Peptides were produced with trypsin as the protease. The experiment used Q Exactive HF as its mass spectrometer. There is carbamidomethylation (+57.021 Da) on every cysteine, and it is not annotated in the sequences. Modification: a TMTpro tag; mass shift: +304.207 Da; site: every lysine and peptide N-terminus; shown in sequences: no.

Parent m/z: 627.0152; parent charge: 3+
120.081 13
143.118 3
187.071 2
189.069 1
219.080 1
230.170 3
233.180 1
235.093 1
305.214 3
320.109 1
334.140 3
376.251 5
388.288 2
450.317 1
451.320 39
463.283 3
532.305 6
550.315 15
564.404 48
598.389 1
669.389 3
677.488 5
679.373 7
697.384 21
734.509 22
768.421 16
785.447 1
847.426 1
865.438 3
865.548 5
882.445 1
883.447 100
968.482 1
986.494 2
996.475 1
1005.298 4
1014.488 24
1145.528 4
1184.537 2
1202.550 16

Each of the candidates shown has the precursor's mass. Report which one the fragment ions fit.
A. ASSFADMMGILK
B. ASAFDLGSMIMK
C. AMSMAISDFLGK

Choice A, ASSFADMMGILK.

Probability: 99%
Annotated peaks: 120.081 [imm F]; 187.071 [internal AD]; 189.069 [internal MG]; 305.214 [cleaved tag]; 320.109 [internal MMG]; 334.140 [internal FAD]; 376.251 [b1]; 451.320 [y1]; 463.283 [b2]; 532.305 [b3-H2O]; 550.315 [b3]; 564.404 [y2]; 669.389 [a4]; 677.488 [y3]; 679.373 [b4-H2O]; 697.384 [b4]; 734.509 [y4]; 768.421 [b5]; 865.438 [b6-H2O]; 865.548 [y5]; 883.447 [b6]; 986.494 [a7]; 996.475 [b7-H2O]; 1014.488 [b7]; 1145.528 [b8]; 1184.537 [b9-H2O]; 1202.550 [b9]